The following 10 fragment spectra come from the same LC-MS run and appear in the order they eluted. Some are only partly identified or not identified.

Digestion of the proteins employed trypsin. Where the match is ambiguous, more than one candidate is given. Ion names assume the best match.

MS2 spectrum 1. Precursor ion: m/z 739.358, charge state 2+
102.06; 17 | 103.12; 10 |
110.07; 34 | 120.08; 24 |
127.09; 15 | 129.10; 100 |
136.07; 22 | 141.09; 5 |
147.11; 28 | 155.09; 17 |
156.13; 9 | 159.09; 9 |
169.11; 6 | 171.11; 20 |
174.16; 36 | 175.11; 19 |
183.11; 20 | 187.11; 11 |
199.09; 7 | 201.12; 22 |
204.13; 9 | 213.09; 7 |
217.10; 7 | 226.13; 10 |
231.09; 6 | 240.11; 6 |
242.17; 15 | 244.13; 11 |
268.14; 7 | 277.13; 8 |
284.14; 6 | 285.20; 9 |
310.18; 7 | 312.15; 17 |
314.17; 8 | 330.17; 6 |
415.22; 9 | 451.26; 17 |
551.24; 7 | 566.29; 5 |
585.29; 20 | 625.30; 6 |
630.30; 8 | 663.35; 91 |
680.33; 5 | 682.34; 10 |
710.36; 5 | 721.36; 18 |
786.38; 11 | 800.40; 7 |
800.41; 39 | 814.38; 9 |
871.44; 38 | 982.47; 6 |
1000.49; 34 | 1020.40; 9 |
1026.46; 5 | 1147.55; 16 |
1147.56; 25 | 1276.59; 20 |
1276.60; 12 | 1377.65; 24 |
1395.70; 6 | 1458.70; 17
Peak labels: y5 = 663.35; y6 = 800.41; y7 = 871.44; imm. H = 110.07; y8 = 1000.49; imm. F = 120.08; y11 = 1377.65; imm. Y = 136.07; b2 = 201.12; y10 = 1276.59; b2-H2O = 183.11; b3-H2O = 312.15; y3 = 451.26; y9 = 1147.55; a7 = 786.38; b7 = 814.38; y10-NH3++ = 630.30; y8-H2O = 982.47; b3 = 330.17; y4 = 566.29; b9 = 1026.46; y11-H2O++ = 680.33
Suggested sequence: VTEFEAHPDYIR at M+1
ID confidence: 99%
Close rivals: none
Molecular formula: C67H97N17O21 | Order taken from the database: Y10-R12

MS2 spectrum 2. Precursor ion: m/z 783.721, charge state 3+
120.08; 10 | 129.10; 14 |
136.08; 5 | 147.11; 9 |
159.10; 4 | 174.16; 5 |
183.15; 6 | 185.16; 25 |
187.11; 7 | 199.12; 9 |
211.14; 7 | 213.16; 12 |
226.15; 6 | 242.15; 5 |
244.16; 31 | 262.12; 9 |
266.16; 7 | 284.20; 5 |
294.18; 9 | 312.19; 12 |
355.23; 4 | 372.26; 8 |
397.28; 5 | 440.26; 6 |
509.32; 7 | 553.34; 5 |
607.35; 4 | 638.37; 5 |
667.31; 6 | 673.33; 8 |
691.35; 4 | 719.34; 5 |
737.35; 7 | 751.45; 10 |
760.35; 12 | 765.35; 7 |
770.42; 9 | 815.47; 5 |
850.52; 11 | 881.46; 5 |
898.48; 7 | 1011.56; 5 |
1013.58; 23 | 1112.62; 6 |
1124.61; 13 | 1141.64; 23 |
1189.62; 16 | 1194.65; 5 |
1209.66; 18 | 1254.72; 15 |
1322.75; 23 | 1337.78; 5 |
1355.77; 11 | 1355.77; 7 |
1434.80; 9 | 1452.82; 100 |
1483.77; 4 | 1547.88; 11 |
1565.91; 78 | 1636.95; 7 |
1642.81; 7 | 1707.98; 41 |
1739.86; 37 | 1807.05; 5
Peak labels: y16 = 1739.86; y1-H2O = 129.10; imm. F = 120.08; b2 = 262.12; y15 = 1642.81; b13-NH3++ = 719.34
Suggested sequence: FNVTFPPGDQLHTAETGEFLK at M+1
ID confidence: 55%
Close rivals: anything else, probability 45%

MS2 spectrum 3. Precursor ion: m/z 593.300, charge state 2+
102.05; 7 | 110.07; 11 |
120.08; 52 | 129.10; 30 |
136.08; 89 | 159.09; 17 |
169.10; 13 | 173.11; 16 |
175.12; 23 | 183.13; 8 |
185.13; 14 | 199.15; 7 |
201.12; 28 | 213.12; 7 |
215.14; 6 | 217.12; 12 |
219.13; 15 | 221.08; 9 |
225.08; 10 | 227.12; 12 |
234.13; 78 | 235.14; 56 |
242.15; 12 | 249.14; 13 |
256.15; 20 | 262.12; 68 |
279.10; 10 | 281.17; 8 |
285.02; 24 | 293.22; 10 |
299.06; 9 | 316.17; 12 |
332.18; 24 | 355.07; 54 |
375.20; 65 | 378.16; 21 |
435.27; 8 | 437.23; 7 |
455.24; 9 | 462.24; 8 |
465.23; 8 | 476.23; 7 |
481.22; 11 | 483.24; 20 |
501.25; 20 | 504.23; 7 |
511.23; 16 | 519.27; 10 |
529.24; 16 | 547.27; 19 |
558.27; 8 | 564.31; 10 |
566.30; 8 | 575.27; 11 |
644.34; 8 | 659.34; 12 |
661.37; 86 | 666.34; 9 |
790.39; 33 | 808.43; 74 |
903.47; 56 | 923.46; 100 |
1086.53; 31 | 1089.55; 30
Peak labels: y7 = 923.46; imm. Y = 136.08; y5 = 661.37; y6 = 808.43; a2 = 235.14; imm. F = 120.08; y8 = 1086.53; y1 = 175.12; b3 = 378.16; y4 = 564.31; y3 = 435.27; y7++ = 462.24; y5-NH3 = 644.34; imm. E = 102.05
Suggested sequence: VYDFPELFR
ID confidence: 99%
Close rivals: none
Molecular formula: C58H80N12O15 | Cleavage: one end was not made by the enzyme | Order taken from the database: L7-F8

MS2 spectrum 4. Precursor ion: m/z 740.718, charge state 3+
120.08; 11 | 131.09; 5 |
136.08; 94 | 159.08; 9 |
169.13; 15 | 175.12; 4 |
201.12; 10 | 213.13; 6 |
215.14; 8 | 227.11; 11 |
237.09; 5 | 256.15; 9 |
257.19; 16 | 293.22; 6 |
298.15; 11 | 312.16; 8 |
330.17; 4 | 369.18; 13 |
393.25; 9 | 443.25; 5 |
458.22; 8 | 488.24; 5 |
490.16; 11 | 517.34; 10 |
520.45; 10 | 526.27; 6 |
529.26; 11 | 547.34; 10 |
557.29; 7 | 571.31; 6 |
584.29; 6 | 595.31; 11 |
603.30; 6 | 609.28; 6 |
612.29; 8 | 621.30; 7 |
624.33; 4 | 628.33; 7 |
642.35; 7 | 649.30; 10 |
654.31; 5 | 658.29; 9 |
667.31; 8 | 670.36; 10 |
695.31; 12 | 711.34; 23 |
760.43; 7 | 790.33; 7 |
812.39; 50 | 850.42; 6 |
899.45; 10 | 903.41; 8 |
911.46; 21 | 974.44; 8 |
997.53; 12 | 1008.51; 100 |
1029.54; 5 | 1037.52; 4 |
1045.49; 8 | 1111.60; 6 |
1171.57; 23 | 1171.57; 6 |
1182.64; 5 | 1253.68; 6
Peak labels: y9 = 1008.51; imm. Y = 136.08; y7 = 812.39; y6 = 711.34; y8 = 911.46; imm. F = 120.08; b3-H2O = 312.16; b7 = 760.43; y10 = 1171.57; y4 = 526.27; b4 = 443.25; y5 = 654.31; b3 = 330.17; y1 = 175.12
Suggested sequence: VTELLGFSTVYPVTGQTYSR at M+2
ID confidence: 99%
Close rivals: none
Molecular formula: C101H156N24O32 | Order taken from the database: V1-E3, L5-F7, S8-V10, T17-S19

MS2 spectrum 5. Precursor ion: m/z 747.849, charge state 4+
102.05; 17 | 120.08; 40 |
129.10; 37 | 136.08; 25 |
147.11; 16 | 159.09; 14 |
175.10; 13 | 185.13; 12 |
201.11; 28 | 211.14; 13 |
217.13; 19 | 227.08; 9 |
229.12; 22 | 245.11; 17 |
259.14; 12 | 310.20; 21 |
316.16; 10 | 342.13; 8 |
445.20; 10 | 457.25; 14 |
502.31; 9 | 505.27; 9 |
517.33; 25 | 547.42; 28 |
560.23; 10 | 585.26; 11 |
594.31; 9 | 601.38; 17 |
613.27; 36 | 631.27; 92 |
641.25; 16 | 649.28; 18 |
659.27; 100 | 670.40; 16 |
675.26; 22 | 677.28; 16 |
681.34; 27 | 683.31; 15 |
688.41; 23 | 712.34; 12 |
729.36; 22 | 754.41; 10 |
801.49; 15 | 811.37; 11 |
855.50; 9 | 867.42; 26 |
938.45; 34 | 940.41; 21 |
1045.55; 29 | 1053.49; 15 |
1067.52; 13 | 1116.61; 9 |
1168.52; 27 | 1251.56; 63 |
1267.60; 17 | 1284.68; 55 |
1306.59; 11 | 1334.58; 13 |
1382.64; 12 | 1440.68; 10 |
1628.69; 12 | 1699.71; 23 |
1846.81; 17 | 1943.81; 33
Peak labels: y9-H2O = 1251.56; imm. F = 120.08; y1-H2O = 129.10; y7 = 938.45; y15 = 1943.81; b9 = 1045.55; y5 = 681.34; y6 = 867.42; imm. Y = 136.08; y13 = 1699.71; b6 = 688.41; y3++ = 229.12; internal PFAEDD = 675.26; b5 = 601.38; imm. E = 102.05; b6-H2O = 670.40; b7 = 801.49; y3 = 457.25; y12 = 1628.69; y4 = 594.31; b4 = 502.31; internal EDP = 342.13
Suggested sequence: KYPIVSIEDPFAEDDW(ox)EAWSHFYK
ID confidence: 55%
Close rivals: KYPIVSIEDP(ox)FAEDDWEAWSHFYK, probability 15%; anything else, probability 30%
These differ only in where the modification sits.

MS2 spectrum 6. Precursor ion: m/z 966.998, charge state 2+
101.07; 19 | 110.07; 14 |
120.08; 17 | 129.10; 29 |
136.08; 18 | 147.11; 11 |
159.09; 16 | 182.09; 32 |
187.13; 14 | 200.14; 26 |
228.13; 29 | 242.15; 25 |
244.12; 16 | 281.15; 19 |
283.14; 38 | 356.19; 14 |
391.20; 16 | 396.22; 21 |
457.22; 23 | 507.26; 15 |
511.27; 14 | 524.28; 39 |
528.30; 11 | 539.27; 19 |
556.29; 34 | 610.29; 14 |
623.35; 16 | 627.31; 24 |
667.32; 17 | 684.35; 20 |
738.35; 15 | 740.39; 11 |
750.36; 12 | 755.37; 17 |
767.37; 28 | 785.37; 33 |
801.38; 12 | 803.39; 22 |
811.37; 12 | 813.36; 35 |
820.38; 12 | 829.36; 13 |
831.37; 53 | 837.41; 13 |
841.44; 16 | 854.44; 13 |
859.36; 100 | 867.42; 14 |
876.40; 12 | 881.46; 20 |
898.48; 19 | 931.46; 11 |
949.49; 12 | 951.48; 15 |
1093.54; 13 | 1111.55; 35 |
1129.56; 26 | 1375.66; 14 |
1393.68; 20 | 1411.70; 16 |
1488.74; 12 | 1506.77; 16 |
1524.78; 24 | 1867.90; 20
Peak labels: internal PANLQ = 524.28; internal PAN = 283.14; b11-H2O = 1111.55; b5 = 556.29; b11 = 1129.56; b15 = 1524.78; b4 = 457.22; internal PANL = 396.22; b6 = 684.35; b14-H2O = 1393.68; b8-NH3 = 881.46; y2 = 281.15; b5-NH3 = 539.27; b8 = 898.48; imm. Q = 101.07; imm. Y = 136.08; b6-NH3 = 667.32; imm. W = 159.09; internal PANLQV = 623.35; b15-H2O = 1506.77; b14 = 1411.70; y3-H2O = 391.20; internal NLQ = 356.19; y9-NH3 = 931.46
Suggested sequence: WGVNVQTLSGSPANLQVY
ID confidence: 90%
Close rivals: none
Molecular formula: C87H133N23O27 | Cleavage: one end was not made by the enzyme | Order taken from the database: W1-N4, T7-L8, S9-S11, P12-N14, V17-Y18

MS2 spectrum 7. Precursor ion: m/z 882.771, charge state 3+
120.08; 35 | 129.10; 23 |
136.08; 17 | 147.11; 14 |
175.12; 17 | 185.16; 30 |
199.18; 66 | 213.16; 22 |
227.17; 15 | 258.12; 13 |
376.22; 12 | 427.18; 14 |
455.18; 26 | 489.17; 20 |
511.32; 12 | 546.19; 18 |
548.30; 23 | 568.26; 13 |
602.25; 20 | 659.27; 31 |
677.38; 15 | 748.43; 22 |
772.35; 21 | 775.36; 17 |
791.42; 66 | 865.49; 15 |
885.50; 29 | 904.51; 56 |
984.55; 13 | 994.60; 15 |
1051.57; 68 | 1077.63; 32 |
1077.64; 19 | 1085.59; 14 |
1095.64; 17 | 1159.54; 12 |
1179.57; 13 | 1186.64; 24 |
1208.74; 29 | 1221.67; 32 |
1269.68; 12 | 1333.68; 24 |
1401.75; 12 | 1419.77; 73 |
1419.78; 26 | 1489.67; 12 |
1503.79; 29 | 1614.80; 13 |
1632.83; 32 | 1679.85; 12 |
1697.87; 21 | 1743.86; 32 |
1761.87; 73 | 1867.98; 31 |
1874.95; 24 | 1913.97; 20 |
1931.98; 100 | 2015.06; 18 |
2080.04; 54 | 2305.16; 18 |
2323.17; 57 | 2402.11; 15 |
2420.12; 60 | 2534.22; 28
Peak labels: y18 = 1931.98; y16 = 1761.87; y22 = 2420.12; imm. F = 120.08; y16-H2O = 1743.86; y15 = 1632.83; y18-CH4SO = 1867.98; y14 = 1503.79; y12 = 1333.68; y11 = 1186.64; y17 = 1874.95; y5 = 548.30; y7 = 748.43; b7 = 772.35; y16-CH4SO = 1697.87; y18-H2O = 1913.97; y19-CH4SO = 2015.06; y22-H2O = 2402.11; b2 = 227.17; y10 = 1085.59; y9 = 984.55; b5 = 568.26; y15-H2O = 1614.80; y12-CH4SO = 1269.68; y3 = 376.22
Suggested sequence: IIN(-nh3)DEFGIEEGLM(ox)TTVHSITATQK
ID confidence: 70%
Close rivals: anything else, probability 30%

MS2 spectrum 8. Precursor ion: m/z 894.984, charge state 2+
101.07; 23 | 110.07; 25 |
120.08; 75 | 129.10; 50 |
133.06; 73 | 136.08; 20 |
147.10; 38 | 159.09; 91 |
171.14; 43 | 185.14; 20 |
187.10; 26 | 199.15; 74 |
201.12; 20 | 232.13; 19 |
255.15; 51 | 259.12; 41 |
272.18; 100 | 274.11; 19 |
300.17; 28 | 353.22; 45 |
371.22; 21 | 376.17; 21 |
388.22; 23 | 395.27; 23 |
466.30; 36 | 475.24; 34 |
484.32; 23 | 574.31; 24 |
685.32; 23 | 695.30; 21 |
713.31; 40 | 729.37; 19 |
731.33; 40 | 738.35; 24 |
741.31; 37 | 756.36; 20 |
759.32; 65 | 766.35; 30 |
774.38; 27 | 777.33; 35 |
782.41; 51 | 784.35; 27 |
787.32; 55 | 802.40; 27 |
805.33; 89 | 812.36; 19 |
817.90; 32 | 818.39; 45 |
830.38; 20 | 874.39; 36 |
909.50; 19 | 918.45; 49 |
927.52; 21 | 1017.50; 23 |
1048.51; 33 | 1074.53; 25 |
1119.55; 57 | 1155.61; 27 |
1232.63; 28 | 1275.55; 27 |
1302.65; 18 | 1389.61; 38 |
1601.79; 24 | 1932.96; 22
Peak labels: imm. F = 120.08; b2 = 199.15; y1 = 133.06; b5-H2O = 466.30; b12 = 1155.61; b5 = 484.32; y10-NH3 = 1017.50; y4 = 388.22; b4-H2O = 395.27; b10 = 927.52; y2 = 232.13; b10-H2O = 909.50; b13 = 1302.65
Suggested sequence: VVITAPSSTAPMFVVGVN
ID confidence: 90%
Close rivals: none
Molecular formula: C81H133N19O24S | Cleavage: one end was not made by the enzyme | Order taken from the database: I3-A5, P6-A10, P11-M12, V15-G16

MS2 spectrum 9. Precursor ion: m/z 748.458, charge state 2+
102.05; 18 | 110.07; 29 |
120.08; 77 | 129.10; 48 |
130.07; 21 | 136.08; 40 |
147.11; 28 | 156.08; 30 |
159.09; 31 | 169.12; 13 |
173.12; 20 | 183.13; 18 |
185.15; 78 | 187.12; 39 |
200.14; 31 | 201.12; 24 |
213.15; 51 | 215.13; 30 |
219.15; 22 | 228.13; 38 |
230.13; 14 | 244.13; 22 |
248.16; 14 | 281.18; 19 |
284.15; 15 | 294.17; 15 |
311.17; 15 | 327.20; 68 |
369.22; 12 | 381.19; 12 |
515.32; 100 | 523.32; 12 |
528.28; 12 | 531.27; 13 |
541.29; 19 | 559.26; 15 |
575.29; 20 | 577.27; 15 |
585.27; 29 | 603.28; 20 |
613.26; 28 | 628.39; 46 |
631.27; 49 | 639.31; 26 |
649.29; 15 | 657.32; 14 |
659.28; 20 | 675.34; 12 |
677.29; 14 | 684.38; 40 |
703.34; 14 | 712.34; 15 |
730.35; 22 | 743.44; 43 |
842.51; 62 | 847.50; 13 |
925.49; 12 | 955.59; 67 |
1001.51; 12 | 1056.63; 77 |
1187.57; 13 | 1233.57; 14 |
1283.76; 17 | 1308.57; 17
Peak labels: y5 = 515.32; y10 = 1056.63; b3 = 327.20; y9 = 955.59; y8 = 842.51; y6 = 628.39; y7 = 743.44; y1 = 147.11; y12 = 1283.76; y2 = 248.16; b5-H2O = 523.32; internal PGIT = 369.22
Suggested sequence: VLNLTLVDLPGITK
ID confidence: 75%
Close rivals: VLNLTLVDLPGLTK, probability 20%
The sequence fits with Ile and with Leu.

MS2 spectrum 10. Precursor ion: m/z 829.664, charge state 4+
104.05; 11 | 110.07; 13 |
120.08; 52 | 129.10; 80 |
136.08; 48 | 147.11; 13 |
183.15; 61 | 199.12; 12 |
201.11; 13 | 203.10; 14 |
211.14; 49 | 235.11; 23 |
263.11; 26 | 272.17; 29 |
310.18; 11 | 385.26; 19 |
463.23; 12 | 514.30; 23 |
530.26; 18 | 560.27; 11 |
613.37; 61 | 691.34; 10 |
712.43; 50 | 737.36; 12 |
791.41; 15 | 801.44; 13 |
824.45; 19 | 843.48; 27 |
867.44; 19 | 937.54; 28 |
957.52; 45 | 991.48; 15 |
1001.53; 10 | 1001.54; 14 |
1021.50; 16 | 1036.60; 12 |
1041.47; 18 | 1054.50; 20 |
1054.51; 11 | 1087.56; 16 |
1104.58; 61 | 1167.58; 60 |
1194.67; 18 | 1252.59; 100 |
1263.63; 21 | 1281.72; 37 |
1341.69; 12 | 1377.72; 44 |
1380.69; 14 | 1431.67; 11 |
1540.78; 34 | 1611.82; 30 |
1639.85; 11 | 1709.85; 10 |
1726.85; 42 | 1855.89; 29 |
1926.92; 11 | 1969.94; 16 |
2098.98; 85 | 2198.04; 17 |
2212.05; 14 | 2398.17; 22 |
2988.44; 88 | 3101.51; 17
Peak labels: b20 = 2098.98; y5 = 613.37; y9 = 1104.58; internal IP-CO = 183.15; b11 = 1167.58; imm. F = 120.08; y6 = 712.43; internal IP = 211.14; imm. Y = 136.08; y8 = 957.52; b13 = 1377.72; b16 = 1726.85; b14 = 1540.78; b15 = 1611.82; b17 = 1855.89; y2 = 272.17; y7 = 843.48; internal YA = 235.11; y4 = 514.30; b10 = 1054.50; y3 = 385.26; b20-NH3++ = 1041.47; y9-NH3 = 1087.56; b21 = 2212.05; imm. H = 110.07; internal HDIP = 463.23; b18 = 1926.92; internal PLYAD = 560.27; imm. M = 104.05
Suggested sequence: DGKPVSAFHDIPLYADEAN(deam)GIFNMVVEIPR
ID confidence: 95%
Close rivals: none
Molecular formula: C150H227N37O46S | Order taken from the database: D1-D10, P12-L13, N19-G20, P29-R30